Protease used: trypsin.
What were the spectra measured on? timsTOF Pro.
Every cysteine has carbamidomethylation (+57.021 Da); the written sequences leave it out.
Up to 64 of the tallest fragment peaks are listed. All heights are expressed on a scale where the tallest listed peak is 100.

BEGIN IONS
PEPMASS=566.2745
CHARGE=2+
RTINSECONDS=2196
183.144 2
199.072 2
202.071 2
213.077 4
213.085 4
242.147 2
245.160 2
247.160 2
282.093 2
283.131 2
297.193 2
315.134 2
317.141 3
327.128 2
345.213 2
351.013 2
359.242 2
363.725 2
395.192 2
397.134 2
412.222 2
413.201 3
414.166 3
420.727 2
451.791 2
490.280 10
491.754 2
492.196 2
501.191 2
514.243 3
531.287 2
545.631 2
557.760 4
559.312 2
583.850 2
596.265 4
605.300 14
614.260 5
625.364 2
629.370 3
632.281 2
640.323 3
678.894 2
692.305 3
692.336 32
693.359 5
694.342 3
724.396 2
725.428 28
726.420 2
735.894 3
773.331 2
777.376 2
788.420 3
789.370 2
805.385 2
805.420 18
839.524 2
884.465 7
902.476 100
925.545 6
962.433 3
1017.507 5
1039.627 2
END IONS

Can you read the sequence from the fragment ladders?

Given a precursor m/z of 566.2745 and a charge of 2+, the neutral mass equals 1130.534 Da.

Reading from the C-terminal end, the y series starts at water plus a proton (19.018):
y ion 359.242: +340.224 = residues not identified by this step
y ion 490.280: +131.038 = M
y ion 605.300: +115.020 = D
y ion 692.336: +87.036 = S
y ion 805.420: +113.084 = L/I
y ion 902.476: +97.056 = P
y ion 1017.507: +115.031 = D
Intact peptide (MH+) less the final y ion: 114.03 = N

The steps fix NDPLSDM{340.224}, where a mass stands for residues that they leave open. Any L could be I.

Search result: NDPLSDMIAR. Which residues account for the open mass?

340.224 Da is IAR, whose residues add up to 340.222.
Whole peptide: calculated 1130.539 Da, measured 1130.534.

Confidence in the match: high, 99%
Ions assigned: 359.242 y3 | 490.280 y4 | 605.300 y5 | 692.336 y6 | 805.420 y7 | 902.476 y8 | 1017.507 y9 | 327.128 b3 | 884.465 y8-H2O | 557.760 parent-NH3^2+ | 213.085 int DP | 413.201 int DPLS